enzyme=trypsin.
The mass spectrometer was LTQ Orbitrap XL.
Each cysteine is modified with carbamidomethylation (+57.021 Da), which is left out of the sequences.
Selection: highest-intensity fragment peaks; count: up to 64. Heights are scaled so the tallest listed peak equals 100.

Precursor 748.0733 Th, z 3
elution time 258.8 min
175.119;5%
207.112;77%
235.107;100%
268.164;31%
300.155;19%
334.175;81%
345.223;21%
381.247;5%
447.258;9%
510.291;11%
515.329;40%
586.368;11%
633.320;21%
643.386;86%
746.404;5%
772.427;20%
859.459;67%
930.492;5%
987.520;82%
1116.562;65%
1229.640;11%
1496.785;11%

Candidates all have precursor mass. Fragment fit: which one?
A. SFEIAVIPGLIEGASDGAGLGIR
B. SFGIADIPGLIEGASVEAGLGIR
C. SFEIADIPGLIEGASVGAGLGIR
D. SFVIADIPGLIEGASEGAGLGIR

Answer: D

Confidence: 99%
Peak assignments:
  175.12 y1
  207.11 a2
  235.11 b2
  268.16 internal IPG
  300.16 internal IAD
  334.18 b3
  345.22 y3
  381.25 internal IPGL
  447.26 b4
  510.29 internal PGLIE
  515.33 y5
  586.37 y6
  633.32 b6
  643.39 y7
  746.40 b7
  772.43 y8
  859.46 y9
  930.49 y10
  987.52 y11
  1116.56 y12
  1229.64 y13
  1496.79 y16